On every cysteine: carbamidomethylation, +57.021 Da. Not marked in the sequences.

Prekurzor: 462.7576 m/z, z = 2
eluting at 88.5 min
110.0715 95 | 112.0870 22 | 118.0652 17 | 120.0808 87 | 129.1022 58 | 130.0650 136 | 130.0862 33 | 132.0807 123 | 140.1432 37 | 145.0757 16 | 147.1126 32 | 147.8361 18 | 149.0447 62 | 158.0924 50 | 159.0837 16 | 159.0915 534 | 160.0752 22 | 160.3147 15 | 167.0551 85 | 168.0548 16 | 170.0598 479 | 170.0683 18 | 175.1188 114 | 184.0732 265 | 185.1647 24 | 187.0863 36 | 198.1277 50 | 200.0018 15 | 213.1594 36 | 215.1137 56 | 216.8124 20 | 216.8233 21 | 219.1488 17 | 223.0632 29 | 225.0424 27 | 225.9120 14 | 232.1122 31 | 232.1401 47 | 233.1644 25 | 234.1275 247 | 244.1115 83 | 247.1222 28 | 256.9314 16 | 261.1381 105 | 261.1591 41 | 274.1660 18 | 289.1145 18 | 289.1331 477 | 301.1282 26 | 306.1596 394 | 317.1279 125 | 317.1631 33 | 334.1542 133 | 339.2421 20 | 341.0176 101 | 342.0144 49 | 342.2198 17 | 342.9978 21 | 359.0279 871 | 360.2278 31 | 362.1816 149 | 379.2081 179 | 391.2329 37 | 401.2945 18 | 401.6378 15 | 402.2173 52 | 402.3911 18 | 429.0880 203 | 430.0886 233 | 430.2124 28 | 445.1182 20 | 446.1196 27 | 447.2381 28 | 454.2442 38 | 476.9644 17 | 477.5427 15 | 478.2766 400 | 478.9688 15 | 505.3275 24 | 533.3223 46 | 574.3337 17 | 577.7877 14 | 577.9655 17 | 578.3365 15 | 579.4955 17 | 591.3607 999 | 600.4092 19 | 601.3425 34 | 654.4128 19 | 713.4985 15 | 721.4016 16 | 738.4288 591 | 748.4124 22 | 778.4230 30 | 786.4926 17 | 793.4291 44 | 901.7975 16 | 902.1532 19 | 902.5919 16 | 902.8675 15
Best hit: WFLVFGR (confidence 99%)
Formula: C48H65N11O8; Monoisotopic mass: 923.5018 Da; Share of listed intensity explained: 44%; Bonds covered: 6 of 6; From protein: Protein farnesyltransferase/geranylgeranyltransferase type-1 subunit alpha (A0A0F7SJU8); Location: 228-234; Organism: Phaffia rhodozyma
Peak labels: 112.0870 = imm R-NH3, 120.0808 = imm F, 158.0924 = y1-NH3, 159.0915 = imm W, 175.1188 = y1, 185.1647 = int. LV-CO, 213.1594 = int. LV, 215.1137 = y2-NH3, 232.1401 = y2, 233.1644 = int. FL-CO, 261.1591 = int. FL, 306.1596 = a2, 334.1542 = b2, 360.2278 = int. FLV, 362.1816 = y3-NH3, 379.2081 = y3, 447.2381 = b3, 454.2442 = p-NH3++, 478.2766 = y4, 574.3337 = y5-NH3, 591.3607 = y5, 721.4016 = y6-NH3, 738.4288 = y6

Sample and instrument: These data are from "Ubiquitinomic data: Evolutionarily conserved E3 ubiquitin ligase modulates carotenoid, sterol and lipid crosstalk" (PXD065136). Organism of origin: Phaffia rhodozyma. Conditions of this sample: strain: CBS 6938; genotype: wild type; material: cells; time: 12 h culture; extract: K-ε-GG ubiquitin remnant peptide enrichment. enzyme=trypsin. Tandem mass spectra were obtained on Q Exactive HF-X by means of HCD fragmentation.